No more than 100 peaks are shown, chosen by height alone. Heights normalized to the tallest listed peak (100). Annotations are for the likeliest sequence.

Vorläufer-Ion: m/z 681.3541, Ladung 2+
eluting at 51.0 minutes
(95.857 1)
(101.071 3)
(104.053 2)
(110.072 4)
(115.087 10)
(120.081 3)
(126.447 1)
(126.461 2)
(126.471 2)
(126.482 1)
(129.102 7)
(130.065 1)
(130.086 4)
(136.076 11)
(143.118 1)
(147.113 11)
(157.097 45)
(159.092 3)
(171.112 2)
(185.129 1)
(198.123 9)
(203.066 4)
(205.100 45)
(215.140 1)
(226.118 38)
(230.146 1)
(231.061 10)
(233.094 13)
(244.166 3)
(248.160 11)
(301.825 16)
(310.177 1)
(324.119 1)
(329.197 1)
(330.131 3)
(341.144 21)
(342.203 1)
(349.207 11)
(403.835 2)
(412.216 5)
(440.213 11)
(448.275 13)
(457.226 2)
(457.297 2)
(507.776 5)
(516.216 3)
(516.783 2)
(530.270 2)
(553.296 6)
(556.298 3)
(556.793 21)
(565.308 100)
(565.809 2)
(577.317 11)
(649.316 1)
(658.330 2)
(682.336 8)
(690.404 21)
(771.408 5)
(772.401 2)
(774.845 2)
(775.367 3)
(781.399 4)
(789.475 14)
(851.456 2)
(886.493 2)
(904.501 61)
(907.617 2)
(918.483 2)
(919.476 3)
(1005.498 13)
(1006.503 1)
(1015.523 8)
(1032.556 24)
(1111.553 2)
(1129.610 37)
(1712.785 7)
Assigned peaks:
- 147.113: y(1)
- 248.160: y(2)
- 349.207: y(3)
- 448.275: y(4)
- 577.317: y(5)
- 690.404: y(6)
- 789.475: y(7)
- 904.501: y(8)
- 1032.556: y(9)
- 516.783: y(9)++
- 1129.610: y(10)
- 565.308: y(10)++
- 233.094: b(2)
- 129.102: y(1)-H2O
- 130.086: y(1)-NH3
- 230.146: y(2)-H2O
- 886.493: y(8)-H2O
- 1015.523: y(9)-NH3
- 507.776: y(9)-H2O++
- 556.298: y(10)-H2O++
- 556.793: y(10)-NH3++
- 205.100: a(2)
- 198.123: internal PQ-CO
- 226.118: internal PQ
- 341.144: internal PQD
- 342.203: internal VLE
- 440.213: internal PQDV
- 457.226: internal DVLE
- 553.296: internal PQDVL
- 682.336: internal PQDVLE
- 101.071: imm(Q)
- 104.053: imm(M)
- 565.809: y(10)++ 13C
Best match: TMPQDVLEVTTK, secure, 99%
Modified residues: none; Mass error: +2.1 ppm; Bond coverage: 10 of 11; Protein: ATP-dependent RNA helicase eIF4A (SMACR_00367, A0A8S8ZRD4); Location: 206-217; Precursor neutral mass: 1360.694 Da; Specificity: one end was not made by the enzyme; Order not fixed by the main ion series: T1-M2

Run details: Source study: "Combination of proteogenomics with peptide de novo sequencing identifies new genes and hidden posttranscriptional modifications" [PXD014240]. The biological material was derived from Sordaria macrospora. Sample conditions: strain: R19027 (wild type); genotype: wild type; genome: PRJNA391581; material: mycelium; time: 7 days; medium: BMM liquid medium; method: trypsin digestion, pH 8. The peptides come from proteins digested with trypsin.